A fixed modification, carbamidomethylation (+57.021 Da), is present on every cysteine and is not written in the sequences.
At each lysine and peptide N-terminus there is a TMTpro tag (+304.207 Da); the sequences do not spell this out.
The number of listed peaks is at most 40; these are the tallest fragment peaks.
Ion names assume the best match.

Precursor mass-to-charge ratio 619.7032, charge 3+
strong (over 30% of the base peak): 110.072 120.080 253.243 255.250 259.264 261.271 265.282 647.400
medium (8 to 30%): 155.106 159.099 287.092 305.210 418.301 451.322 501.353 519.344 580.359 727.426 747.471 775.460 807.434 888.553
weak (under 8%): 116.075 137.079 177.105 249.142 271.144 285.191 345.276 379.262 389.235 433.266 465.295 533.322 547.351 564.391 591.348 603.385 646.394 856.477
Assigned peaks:
451.322  y1 +K
580.359  y2 +E
727.426  y3 +F
856.477  y4 +E
418.301  b1 +L
519.344  b2 +T
647.400  b3 +Q
775.460  b4 +Q
888.553  b5 +L
120.080  Imm-F
Plausible peptides:
* LTQQLIEFEK, confident
Modifications: only the fixed ones | Chemical formula: C73[13C]14H143N15[15N]4O24 | Calculated mass: 1856.0904 Da | Matched intensity: 22% | Backbone bonds with an ion: 9 of 9 | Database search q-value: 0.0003 | Neutral mass: 1856.088 Da | Order not shown by the fragments: none

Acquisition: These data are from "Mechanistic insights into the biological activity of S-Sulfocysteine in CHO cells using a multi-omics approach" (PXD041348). The sample material stems from Cricetulus griseus. Conditions of this sample: run type: fraction series; strain: CHO-K1 GS; material: cells; extract: tryptic peptides, high pH reversed-phase fraction; fraction: fraction 3. The protease here was trypsin. These spectra were measured on timsTOF Pro.